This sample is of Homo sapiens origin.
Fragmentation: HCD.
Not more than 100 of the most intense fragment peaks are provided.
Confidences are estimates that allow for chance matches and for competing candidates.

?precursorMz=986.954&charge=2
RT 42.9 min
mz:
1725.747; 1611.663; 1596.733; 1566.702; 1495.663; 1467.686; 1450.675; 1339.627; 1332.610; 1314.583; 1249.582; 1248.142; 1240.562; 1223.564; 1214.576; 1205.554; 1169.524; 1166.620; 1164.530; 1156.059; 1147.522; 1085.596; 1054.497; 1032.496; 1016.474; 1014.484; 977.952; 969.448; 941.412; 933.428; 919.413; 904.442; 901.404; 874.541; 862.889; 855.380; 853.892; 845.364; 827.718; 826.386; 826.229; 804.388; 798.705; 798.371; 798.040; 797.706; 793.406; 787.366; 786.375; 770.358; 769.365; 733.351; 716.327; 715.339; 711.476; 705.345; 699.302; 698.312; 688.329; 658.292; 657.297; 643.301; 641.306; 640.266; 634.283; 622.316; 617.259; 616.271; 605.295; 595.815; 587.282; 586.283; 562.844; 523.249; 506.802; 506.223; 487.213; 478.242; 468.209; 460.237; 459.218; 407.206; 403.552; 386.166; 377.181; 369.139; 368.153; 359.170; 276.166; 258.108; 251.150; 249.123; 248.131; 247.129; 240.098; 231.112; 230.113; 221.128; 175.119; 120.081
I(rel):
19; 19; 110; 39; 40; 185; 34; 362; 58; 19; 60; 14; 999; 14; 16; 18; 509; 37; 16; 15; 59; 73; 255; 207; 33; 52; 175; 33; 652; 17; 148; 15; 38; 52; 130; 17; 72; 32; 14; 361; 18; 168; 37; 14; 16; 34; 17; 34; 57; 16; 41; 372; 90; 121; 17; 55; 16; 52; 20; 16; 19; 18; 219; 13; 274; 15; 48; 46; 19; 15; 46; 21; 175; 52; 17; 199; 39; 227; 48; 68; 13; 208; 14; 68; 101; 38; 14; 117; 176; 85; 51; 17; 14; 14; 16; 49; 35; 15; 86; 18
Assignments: 1240.562 [y11], 941.412 [y8], 1169.524 [y10], 733.351 [b6], 1339.627 [y12], 826.386 [y7], 634.283 [b5], 1054.497 [y9], 478.242 [y4], 641.306 [y5], 407.206 [y3], 1032.496 [b9], 506.223 [b4], 1467.686 [y13], 276.166 [y2], 977.952 [parent-H2O++], 804.388 [b7], 919.413 [b8], 862.889 [y15++], 715.339 [b6-H2O], 359.170 [b3-H2O], 1596.733 [y14], 377.181 [b3], 716.327 [b6-NH3], 175.119 [y1], 258.108 [internal-QE], 853.892 [y15-H2O++], 386.166 [internal-QEQ], 460.237 [y4-H2O], 1147.522 [b10], 1332.610 [b12], 786.375 [b7-H2O], 1014.484 [b9-H2O], 231.112 [b2-H2O], 617.259 [b5-NH3], 616.271 [b5-H2O], 769.365 [y6], 1495.663 [b13], 1566.702 [b14], 487.213 [internal-TQEQ], 901.404 [b8-H2O], 230.113 [internal-TQ], 787.366 [b7-NH3], 1314.583 [b12-H2O], 120.081 [immonium F], 249.123 [b2], 240.098 [internal-QE-H2O], 221.128 [a2], 368.153 [internal-QEQ-H2O]
Leading candidate: FTQEQVADIDGQYAMTR
Match probability: 0.99
Not ruled out: none close
PTMs: none | Elemental formula: C84H129N23O30S | Matched intensity: 83% | Bonds covered: 15 of 16 | Species: Homo sapiens | Order not shown by the fragments: F1-T2